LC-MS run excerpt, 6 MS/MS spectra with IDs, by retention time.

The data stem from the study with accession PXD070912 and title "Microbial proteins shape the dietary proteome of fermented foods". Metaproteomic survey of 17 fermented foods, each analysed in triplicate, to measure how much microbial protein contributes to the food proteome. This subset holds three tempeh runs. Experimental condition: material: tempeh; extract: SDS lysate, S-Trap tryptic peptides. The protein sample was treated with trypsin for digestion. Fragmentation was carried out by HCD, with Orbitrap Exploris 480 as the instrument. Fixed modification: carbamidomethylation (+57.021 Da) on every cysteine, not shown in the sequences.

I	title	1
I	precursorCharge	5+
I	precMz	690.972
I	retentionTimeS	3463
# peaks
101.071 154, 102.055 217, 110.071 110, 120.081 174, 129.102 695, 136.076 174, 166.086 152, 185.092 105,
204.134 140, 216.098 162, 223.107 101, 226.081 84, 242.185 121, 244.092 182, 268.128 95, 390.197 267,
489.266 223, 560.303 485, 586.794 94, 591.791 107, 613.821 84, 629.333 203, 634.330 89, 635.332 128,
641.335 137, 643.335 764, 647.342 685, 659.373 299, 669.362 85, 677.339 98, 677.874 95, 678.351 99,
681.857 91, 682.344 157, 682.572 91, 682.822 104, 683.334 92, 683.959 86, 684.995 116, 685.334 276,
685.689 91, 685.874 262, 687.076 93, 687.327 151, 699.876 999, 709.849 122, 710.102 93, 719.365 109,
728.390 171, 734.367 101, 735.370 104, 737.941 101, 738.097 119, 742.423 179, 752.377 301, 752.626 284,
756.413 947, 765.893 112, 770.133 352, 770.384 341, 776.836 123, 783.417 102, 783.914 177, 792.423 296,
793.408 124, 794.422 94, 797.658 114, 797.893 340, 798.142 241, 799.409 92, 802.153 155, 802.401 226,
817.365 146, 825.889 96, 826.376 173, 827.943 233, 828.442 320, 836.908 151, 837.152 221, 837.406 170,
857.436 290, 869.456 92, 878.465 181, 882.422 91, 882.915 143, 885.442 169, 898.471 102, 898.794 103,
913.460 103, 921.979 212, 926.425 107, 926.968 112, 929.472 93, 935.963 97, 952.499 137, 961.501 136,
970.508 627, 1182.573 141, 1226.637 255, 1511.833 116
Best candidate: IKEAEEKTEGGILLPSTAQTKPQGGEVVAVGEGK
Posterior probability: 0.99
Other possibilities: none found
Share of listed intensity explained: 51%
Cleavages seen: 19 of 33
Observed mass: 3449.824 Da
Fragment matches: 204.134 is y_2 | 390.197 is y_4 | 489.266 is y_5 | 560.303 is y_6 | 659.373 is y_7 | 1226.637 is y_13 | 613.821 is y_13(2+) | 677.874 is y_14(2+) | 728.390 is y_15(2+) | 792.423 is y_16(2+) | 827.943 is y_17(2+) | 878.465 is y_18(2+) | 921.979 is y_19(2+) | 970.508 is y_20(2+) | 647.342 is y_20(3+) | 242.185 is b_2 | 828.442 is b_7 | 586.794 is b_11(2+) | 643.335 is b_12(2+) | 699.876 is b_13(2+) | 1511.833 is b_14 | 756.413 is b_14(2+) | 898.471 is b_26(3+) | 129.102 is y_1-H2O | 669.362 is y_14-NH3(2+) | 783.417 is y_16-H2O(2+) | 783.914 is y_16-NH3(2+) | 913.460 is y_19-NH3(2+) | 961.501 is y_20-H2O(2+) | 682.344 is b_6-H2O | 634.330 is b_12-H2O(2+) | 185.092 is int. PS | 226.081 is int. EGG-H2O | 244.092 is int. EGG | 101.071 is imm Q | 102.055 is imm E

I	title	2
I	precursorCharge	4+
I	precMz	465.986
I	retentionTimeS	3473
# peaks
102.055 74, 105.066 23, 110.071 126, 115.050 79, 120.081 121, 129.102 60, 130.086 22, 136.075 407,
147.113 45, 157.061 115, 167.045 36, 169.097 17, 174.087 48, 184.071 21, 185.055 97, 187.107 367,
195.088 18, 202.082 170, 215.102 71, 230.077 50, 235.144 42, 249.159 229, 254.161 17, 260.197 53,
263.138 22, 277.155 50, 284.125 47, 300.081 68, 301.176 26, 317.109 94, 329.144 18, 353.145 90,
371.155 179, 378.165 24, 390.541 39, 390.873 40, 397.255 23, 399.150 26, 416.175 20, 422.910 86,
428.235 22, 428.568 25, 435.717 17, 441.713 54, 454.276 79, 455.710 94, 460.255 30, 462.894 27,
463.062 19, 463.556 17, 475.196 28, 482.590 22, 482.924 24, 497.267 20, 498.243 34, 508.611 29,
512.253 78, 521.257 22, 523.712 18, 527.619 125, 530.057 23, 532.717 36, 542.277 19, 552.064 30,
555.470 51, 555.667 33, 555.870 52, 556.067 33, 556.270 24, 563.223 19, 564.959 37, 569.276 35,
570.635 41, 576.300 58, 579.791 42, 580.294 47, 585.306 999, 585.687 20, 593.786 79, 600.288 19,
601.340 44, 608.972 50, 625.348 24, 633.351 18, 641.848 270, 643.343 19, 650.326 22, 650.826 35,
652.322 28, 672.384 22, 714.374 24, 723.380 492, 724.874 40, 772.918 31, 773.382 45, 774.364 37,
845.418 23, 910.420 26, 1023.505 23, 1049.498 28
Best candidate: SNDVYLPRDEAFGHLK
Posterior probability: 0.99
Other possibilities: none found
Share of listed intensity explained: 66%
Cleavages seen: 11 of 15
Observed mass: 1859.915 Da
Fragment matches: 147.113 is y_1 | 260.197 is y_2 | 397.255 is y_3 | 454.276 is y_4 | 601.340 is y_5 | 301.176 is y_5(2+) | 672.384 is y_6 | 585.306 is y_10(2+) | 390.541 is y_10(3+) | 641.848 is y_11(2+) | 428.235 is y_11(3+) | 723.380 is y_12(2+) | 482.590 is y_12(3+) | 772.918 is y_13(2+) | 202.082 is b_2 | 317.109 is b_3 | 416.175 is b_4 | 129.102 is y_1-H2O | 130.086 is y_1-NH3 | 576.300 is y_10-H2O(2+) | 714.374 is y_12-H2O(2+) | 184.071 is b_2-H2O | 185.055 is b_2-NH3 | 300.081 is b_3-NH3 | 399.150 is b_4-NH3 | 174.087 is a_2 | 187.107 is int. DV-CO | 195.088 is int. GH | 215.102 is int. DV | 230.077 is int. ND | 235.144 is int. VY-CO | 249.159 is int. YL-CO | 254.161 is int. PR | 263.138 is int. VY | 277.155 is int. YL | 329.144 is int. NDV | 378.165 is int. DVY | 102.055 is imm E | 110.071 is imm H | 120.081 is imm F | 136.075 is imm Y | 390.873 is y_10(3+) iso1 | 428.568 is y_11(3+) iso1 | 482.924 is y_12(3+) iso1

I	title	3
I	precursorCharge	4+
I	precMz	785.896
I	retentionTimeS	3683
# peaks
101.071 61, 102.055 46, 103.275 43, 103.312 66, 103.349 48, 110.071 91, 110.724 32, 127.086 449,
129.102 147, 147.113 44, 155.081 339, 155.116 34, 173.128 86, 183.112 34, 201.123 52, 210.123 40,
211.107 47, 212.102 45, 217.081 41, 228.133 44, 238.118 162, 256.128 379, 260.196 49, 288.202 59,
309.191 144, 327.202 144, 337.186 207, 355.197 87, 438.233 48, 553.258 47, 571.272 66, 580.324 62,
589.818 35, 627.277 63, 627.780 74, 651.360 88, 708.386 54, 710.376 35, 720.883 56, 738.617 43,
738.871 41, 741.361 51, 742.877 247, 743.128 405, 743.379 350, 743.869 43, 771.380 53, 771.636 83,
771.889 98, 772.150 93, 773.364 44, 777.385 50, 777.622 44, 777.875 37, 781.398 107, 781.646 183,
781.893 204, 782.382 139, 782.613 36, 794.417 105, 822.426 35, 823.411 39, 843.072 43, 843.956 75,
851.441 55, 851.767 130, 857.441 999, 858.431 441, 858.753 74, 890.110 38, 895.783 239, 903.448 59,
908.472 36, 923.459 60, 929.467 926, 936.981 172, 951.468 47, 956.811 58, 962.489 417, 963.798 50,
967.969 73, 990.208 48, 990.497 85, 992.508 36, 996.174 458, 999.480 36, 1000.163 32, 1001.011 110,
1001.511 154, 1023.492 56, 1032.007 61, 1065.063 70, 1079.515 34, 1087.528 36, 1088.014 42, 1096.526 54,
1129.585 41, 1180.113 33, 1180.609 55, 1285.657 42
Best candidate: GPTVTDPNTEKQGEVFYVPRDENLGHLK
Posterior probability: 0.99
Other possibilities: none found
Share of listed intensity explained: 65%
Cleavages seen: 18 of 27
Observed mass: 3139.555 Da
Fragment matches: 147.113 is y_1 | 260.196 is y_2 | 589.818 is y_10(2+) | 720.883 is y_12(2+) | 794.417 is y_13(2+) | 843.956 is y_14(2+) | 908.472 is y_15(2+) | 936.981 is y_16(2+) | 1001.011 is y_17(2+) | 1065.063 is y_18(2+) | 710.376 is y_18(3+) | 1129.585 is y_19(2+) | 1180.113 is y_20(2+) | 1285.657 is y_22(2+) | 857.441 is y_22(3+) | 895.783 is y_23(3+) | 929.467 is y_24(3+) | 962.489 is y_25(3+) | 996.174 is y_26(3+) | 155.081 is b_2 | 256.128 is b_3 | 355.197 is b_4 | 571.272 is b_6 | 782.382 is b_8 | 777.385 is b_15(2+) | 858.753 is b_23(3+) | 129.102 is y_1-H2O | 992.508 is y_17-NH3(2+) | 238.118 is b_3-H2O | 337.186 is b_4-H2O | 438.233 is b_5-H2O | 553.258 is b_6-H2O | 127.086 is a_2 | 228.133 is a_3 | 327.202 is a_4 | 781.398 is precursor-H2O(4+) | 781.646 is precursor-NH3(4+) | 173.128 is int. TV-CO | 183.112 is int. TV-H2O | 201.123 is int. TV | 212.102 is int. PN | 217.081 is int. TD | 101.071 is imm Q | 102.055 is imm E | 110.071 is imm H | 781.893 is precursor-NH3(4+) iso1 | 1001.511 is y_17(2+) iso1 | 1180.609 is y_20(2+) iso1
Apparently also in the isolation window: RFYLAGNQEQEFLKYQQEQGGHQSQK, charge 4, m/z 786.13; its peaks: 580.324 is b_4 | 651.360 is b_5 | 708.386 is b_6 | 741.361 is y_7 | 822.426 is b_7

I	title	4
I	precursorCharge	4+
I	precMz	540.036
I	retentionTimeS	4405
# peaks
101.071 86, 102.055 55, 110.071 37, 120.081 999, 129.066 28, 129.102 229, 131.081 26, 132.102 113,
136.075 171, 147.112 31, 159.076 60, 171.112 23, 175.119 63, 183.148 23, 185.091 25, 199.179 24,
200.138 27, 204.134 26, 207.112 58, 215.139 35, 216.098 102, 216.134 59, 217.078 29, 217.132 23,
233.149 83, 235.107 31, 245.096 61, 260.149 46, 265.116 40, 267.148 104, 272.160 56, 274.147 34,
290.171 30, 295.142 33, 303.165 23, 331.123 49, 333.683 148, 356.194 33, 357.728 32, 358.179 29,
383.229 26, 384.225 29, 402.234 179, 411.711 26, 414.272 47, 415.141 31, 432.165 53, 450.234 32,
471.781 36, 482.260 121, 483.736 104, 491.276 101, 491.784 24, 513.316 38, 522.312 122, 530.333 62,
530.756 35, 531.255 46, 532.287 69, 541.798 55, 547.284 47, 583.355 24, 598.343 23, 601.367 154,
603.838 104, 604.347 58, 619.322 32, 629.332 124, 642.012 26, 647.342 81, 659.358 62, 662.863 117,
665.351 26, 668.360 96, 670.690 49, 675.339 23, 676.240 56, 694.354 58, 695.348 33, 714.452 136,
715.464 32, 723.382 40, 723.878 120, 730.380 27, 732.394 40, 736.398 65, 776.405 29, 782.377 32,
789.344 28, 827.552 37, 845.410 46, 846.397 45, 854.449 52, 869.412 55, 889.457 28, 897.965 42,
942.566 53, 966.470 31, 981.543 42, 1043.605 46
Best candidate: FSKSPFQEYTDLLAKPTGK
Posterior probability: 0.99
Other possibilities: none found
Share of listed intensity explained: 56%
Cleavages seen: 17 of 18
Observed mass: 2156.115 Da
Fragment matches: 147.112 is y_1 | 204.134 is y_2 | 402.234 is y_4 | 530.333 is y_5 | 601.367 is y_6 | 714.452 is y_7 | 357.728 is y_7(2+) | 414.272 is y_8(2+) | 942.566 is y_9 | 471.781 is y_9(2+) | 1043.605 is y_10 | 522.312 is y_10(2+) | 603.838 is y_11(2+) | 668.360 is y_12(2+) | 732.394 is y_13(2+) | 854.449 is y_15(2+) | 897.965 is y_16(2+) | 670.690 is y_18(3+) | 235.107 is b_2 | 450.234 is b_4 | 547.284 is b_5 | 274.147 is b_5(2+) | 694.354 is b_6 | 411.711 is b_7(2+) | 129.102 is y_1-H2O | 384.225 is y_4-H2O | 583.355 is y_6-H2O | 659.358 is y_12-H2O(2+) | 723.382 is y_13-H2O(2+) | 723.878 is y_13-NH3(2+) | 889.457 is y_16-NH3(2+) | 207.112 is a_2 | 131.081 is int. TG-CO | 159.076 is int. TG | 185.091 is int. SP | 200.138 is int. AK | 216.134 is int. SK | 265.116 is int. YT | 303.165 is int. SKS | 101.071 is imm Q | 102.055 is imm E | 120.081 is imm F | 136.075 is imm Y

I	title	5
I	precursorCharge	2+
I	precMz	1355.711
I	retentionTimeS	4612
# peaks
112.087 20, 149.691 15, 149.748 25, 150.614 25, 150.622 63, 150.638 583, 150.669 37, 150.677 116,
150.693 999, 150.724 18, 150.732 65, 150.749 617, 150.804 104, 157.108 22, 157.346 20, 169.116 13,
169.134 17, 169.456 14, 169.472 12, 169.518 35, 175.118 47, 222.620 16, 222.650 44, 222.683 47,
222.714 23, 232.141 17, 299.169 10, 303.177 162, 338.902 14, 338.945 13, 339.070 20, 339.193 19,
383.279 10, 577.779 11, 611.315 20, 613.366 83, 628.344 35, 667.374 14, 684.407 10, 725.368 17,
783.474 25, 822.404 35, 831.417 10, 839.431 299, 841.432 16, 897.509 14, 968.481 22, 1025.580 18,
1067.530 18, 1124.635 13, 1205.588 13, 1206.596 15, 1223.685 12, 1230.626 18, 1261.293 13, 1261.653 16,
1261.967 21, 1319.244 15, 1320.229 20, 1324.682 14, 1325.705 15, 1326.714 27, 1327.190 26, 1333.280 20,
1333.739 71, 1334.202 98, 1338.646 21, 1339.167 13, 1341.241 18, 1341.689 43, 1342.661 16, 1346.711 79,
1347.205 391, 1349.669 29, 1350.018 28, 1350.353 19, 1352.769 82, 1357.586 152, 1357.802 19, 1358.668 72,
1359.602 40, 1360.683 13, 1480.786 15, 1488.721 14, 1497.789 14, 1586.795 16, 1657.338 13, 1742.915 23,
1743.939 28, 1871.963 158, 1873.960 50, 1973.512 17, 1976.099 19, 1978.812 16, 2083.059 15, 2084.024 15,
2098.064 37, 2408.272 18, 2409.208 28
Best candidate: RIITEAVGGQVVEQYVEPNPVEAGR
Posterior probability: 0.99
Other possibilities: none found
Share of listed intensity explained: 31%
Cleavages seen: 16 of 24
Observed mass: 2709.407 Da
Fragment matches: 175.118 is y_1 | 232.141 is y_2 | 303.177 is y_3 | 628.344 is y_6 | 839.431 is y_8 | 968.481 is y_9 | 1067.530 is y_10 | 1230.626 is y_11 | 1358.668 is y_12 | 1586.795 is y_14 | 2098.064 is y_20 | 383.279 is b_3 | 613.366 is b_5 | 684.407 is b_6 | 783.474 is b_7 | 897.509 is b_9 | 1025.580 is b_10 | 1124.635 is b_11 | 1352.769 is b_13 | 1480.786 is b_14 | 1742.915 is b_16 | 1871.963 is b_17 | 2083.059 is b_19 | 2408.272 is b_22 | 157.108 is y_1-H2O | 611.315 is y_6-NH3 | 725.368 is y_7-NH3 | 822.404 is y_8-NH3 | 667.374 is b_6-NH3 | 1346.711 is precursor-H2O(2+) | 1347.205 is precursor-NH3(2+) | 112.087 is imm R-NH3

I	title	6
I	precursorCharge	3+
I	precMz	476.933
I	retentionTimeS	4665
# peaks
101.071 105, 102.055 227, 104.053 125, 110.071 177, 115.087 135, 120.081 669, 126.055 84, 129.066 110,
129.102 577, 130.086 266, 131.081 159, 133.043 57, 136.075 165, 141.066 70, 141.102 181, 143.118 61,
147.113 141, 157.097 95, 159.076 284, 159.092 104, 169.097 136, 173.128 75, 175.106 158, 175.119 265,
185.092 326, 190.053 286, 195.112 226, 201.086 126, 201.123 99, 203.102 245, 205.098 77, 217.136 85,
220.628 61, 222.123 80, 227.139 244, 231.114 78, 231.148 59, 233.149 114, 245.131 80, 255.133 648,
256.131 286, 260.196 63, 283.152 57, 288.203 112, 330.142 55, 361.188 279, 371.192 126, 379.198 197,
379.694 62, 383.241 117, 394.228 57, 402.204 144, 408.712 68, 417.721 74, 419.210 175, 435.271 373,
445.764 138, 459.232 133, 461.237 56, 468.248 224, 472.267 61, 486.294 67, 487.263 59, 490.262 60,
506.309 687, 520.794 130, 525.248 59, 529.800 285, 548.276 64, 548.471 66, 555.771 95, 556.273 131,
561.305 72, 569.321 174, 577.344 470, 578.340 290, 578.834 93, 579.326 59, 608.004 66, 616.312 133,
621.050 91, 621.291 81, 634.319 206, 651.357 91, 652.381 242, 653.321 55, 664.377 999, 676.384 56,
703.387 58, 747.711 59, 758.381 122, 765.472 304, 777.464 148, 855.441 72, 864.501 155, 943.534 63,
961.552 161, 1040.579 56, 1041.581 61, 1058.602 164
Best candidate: TTAPPPSLSAAFLR
Posterior probability: 0.99
Other possibilities: none found
Share of listed intensity explained: 51%
Cleavages seen: 12 of 13
Observed mass: 1427.777 Da
Fragment matches: 175.119 is y_1 | 288.203 is y_2 | 435.271 is y_3 | 506.309 is y_4 | 577.344 is y_5 | 664.377 is y_6 | 777.464 is y_7 | 864.501 is y_8 | 961.552 is y_9 | 1058.602 is y_10 | 529.800 is y_10(2+) | 578.340 is y_11(2+) | 203.102 is b_2 | 371.192 is b_4 | 468.248 is b_5 | 943.534 is y_9-H2O | 472.267 is y_9-H2O(2+) | 1040.579 is y_10-H2O | 1041.581 is y_10-NH3 | 520.794 is y_10-H2O(2+) | 569.321 is y_11-H2O(2+) | 185.092 is b_2-H2O | 256.131 is b_3-H2O | 634.319 is b_7-H2O | 175.106 is a_2 | 131.081 is int. SA-CO | 141.066 is int. SA-H2O | 141.102 is int. AP-CO | 159.076 is int. SA | 169.097 is int. AP | 173.128 is int. SL-CO | 195.112 is int. PP | 201.123 is int. SL | 379.198 is int. PPPS | 120.081 is imm F